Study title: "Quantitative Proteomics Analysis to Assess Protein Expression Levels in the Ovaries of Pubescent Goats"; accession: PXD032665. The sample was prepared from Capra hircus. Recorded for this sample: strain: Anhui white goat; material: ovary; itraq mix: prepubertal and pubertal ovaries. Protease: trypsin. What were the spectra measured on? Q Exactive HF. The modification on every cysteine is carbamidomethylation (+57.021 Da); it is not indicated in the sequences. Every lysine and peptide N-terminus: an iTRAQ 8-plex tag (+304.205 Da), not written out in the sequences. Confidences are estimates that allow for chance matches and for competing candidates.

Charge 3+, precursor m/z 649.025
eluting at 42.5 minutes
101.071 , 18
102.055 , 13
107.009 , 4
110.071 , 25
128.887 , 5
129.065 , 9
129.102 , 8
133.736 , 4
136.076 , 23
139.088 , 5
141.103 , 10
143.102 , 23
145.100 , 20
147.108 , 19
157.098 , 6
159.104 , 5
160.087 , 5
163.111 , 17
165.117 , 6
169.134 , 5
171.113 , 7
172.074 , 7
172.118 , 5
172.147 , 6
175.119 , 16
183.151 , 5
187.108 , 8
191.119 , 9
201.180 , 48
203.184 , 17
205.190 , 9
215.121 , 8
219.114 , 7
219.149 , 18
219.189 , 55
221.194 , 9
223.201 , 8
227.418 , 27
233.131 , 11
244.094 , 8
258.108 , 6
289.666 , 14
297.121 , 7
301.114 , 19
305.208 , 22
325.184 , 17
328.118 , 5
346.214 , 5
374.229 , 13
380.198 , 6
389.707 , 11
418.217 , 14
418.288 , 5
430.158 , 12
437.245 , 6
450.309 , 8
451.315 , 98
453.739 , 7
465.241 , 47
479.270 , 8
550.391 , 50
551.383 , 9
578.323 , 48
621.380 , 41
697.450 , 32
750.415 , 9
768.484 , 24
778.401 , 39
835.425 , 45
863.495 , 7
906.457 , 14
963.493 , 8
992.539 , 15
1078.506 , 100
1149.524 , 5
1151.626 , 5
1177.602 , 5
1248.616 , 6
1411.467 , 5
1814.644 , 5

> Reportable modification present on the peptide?
No, there is none to report.

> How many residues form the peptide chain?
It has 13 residues.

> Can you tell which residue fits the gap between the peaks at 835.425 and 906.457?
With a residue mass of 71.037, alanine (A) matches the gap of 71.032.

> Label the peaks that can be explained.
y1 = 451.32, y2 = 550.39, y3 = 697.45, y4 = 768.48, b1 = 465.24, b2 = 578.32, b4 = 778.40, b5 = 835.43, b6 = 906.46, b7 = 963.49, b8 = 1078.51, b10 = 1248.62, a1 = 437.25, internal GA-28 = 101.07, internal GA = 129.07, internal VA = 171.11, internal AGD = 244.09, internal AEG = 258.11, internal GAGD = 301.11, immonium E = 102.06, cleaved tag = 305.21

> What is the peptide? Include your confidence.
CLAEGAGDVAFVK (confidence 99%)

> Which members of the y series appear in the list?
y1, y2, y3 and y4.